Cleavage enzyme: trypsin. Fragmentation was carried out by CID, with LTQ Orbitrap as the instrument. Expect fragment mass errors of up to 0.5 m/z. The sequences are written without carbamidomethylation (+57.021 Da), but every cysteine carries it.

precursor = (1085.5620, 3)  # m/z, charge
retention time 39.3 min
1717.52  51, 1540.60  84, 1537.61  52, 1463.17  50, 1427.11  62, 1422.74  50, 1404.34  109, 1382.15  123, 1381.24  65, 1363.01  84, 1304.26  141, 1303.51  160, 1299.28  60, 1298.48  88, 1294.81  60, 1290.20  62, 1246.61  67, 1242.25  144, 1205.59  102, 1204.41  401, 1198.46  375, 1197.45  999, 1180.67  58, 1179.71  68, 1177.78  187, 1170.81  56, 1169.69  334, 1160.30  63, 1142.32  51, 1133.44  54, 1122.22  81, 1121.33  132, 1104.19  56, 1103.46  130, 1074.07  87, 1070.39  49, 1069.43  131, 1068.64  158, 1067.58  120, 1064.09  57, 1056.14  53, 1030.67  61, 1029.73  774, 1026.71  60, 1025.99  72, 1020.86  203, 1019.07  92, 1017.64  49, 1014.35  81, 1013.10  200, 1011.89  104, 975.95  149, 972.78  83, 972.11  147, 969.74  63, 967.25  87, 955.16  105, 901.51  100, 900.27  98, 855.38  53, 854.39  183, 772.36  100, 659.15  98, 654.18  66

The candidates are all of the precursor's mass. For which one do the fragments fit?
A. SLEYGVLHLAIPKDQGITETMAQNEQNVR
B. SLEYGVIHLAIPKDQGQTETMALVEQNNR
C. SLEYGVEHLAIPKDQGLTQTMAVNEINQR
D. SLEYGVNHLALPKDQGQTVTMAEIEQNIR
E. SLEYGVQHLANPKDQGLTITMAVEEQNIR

D, which is SLEYGVNHLALPKDQGQTVTMAEIEQNIR.

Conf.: firm
Matched peaks: 659.15: y5, 772.36: y6, 901.51: y7, 1103.46: y9, 1204.41: y10, 1303.51: y11, 1404.34: y12, 1717.52: y15, 1029.73: y18^2, 1121.33: y20^2, 1246.61: y22^2, 1382.15: y25^2, 1463.17: y26^2, 975.95: y26^3, 1019.07: y27^3, 900.27: b8, 1197.45: b11, 1422.74: b13, 1537.61: b14, 1025.99: b19^2, 1242.25: b23^2, 1298.48: b24^2, 1363.01: b25^2, 1427.11: b26^2, 1540.60: b28^2, 967.25: b18-H2O^2, 1067.58: b20-H2O^2, 972.11: y8 or y17-H2O^2, 1177.78: b22^2 or y21^2, 1198.46: b11 13C, 1205.59: y10 13C